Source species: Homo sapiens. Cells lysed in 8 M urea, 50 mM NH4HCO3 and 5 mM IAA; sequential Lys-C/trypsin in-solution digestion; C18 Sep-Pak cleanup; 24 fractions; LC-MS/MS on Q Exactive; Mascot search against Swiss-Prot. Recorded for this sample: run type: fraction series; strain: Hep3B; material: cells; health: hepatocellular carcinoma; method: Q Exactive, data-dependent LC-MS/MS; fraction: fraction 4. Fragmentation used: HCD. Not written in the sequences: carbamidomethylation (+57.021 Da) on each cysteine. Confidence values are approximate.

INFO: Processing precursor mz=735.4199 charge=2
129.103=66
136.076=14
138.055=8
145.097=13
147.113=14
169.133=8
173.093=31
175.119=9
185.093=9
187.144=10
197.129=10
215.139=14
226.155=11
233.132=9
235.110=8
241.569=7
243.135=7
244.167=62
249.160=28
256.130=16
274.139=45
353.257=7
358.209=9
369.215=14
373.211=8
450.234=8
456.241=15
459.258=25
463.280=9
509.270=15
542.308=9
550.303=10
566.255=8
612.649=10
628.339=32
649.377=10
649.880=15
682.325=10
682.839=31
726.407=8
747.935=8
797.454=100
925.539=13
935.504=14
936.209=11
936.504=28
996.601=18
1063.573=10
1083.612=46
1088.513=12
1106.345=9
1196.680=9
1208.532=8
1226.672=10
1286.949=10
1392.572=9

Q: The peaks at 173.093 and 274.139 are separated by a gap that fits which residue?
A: Spacing 101.046 -> threonine (T), residue mass 101.048.

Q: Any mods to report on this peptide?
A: Modifications to report: none.

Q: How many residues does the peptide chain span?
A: Length: 14 residues.

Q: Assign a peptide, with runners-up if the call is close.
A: TATISAKPQITNPK - 0.99

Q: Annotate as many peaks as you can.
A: y7 = 797.454, y1-H2O = 129.103, y2 = 244.167, y10 = 1083.612, b3 = 274.139, b2 = 173.093, y4 = 459.258, y9 = 996.601, b3-H2O = 256.130, y12^2+ isotope = 649.880, b5-H2O = 456.241, y1 = 147.113, internal TI = 215.139, b4-H2O = 369.215, y8 = 925.539, a2 = 145.097, y2-H2O = 226.155, y12^2+ = 649.377, internal TI-CO = 187.144, internal TI-H2O = 197.129, b12 = 1226.672, y10^2+ = 542.308, y8^2+ = 463.280, y3 = 358.209, y11 = 1196.680, internal ATIS = 373.211, parent-H2O^2+ = 726.407

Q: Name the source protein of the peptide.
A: WW domain-binding protein 11 (WBP11, Q9Y2W2), residues 559 to 572.

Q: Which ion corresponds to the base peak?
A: Peak m/z 797.454 -> y7: the last 7 residues (PQITNPK), charge 1+.